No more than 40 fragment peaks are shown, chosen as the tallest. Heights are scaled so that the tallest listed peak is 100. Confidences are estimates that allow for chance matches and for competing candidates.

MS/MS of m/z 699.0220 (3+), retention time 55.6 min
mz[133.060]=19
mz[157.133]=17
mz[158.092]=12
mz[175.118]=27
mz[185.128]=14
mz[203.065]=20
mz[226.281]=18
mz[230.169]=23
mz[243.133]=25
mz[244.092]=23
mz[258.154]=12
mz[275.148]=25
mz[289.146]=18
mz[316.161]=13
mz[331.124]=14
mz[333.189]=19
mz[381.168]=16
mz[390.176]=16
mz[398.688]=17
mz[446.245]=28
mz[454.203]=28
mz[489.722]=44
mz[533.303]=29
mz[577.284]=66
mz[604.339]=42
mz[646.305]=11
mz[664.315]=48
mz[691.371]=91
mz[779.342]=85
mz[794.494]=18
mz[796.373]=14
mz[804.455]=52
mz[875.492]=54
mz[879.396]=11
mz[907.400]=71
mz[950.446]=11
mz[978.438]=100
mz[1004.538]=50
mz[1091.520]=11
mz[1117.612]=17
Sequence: [+229.1629]-DTMSDQALEALSASLGTR, 0.99
PTMs: a TMT 6/10/11-plex tag on the N-terminus; Calculated mass: 2094.0466 Da; Precursor mass error: -1.2 ppm; Bond coverage: 14 of 17; Measured neutral mass: 2094.044 Da
Fragment assignments: 175.118 [y1 +R]; 333.189 [y3 +GT]; 533.303 [y5 +SL]; 604.339 [y6 +A]; 691.371 [y7 +S]; 804.455 [y8 +L]; 875.492 [y9 +A]; 1004.538 [y10 +E]; 1117.612 [y11 +L]; 446.245 [b2 +[+229.1629]-DT]; 577.284 [b3 +M]; 664.315 [b4 +S]; 779.342 [b5 +D]; 907.400 [b6 +Q]; 978.438 [b7 +A]; 1091.520 [b8 +L]; 158.092 [y1-NH3]; 258.154 [y2-H2O]; 316.161 [y3-NH3]; 646.305 [b4-H2O]; 950.446 [a7]; 157.133 [int(AL-CO)]; 185.128 [int(AL)]; 203.065 [int(SD)]; 243.133 [int(LE)]; 244.092 [int(DQ)]; 331.124 [int(SDQ)]; 230.169 [whole tag]

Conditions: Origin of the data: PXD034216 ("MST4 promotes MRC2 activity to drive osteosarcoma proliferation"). organism=Homo sapiens. Sample conditions: strain: SaOS-2; material: osteosarcoma cells; tmt mix: MST4 overexpression and empty vector control, three replicates each. Cleavage enzyme: trypsin. Recorded with HCD fragmentation (instrument: Orbitrap Fusion).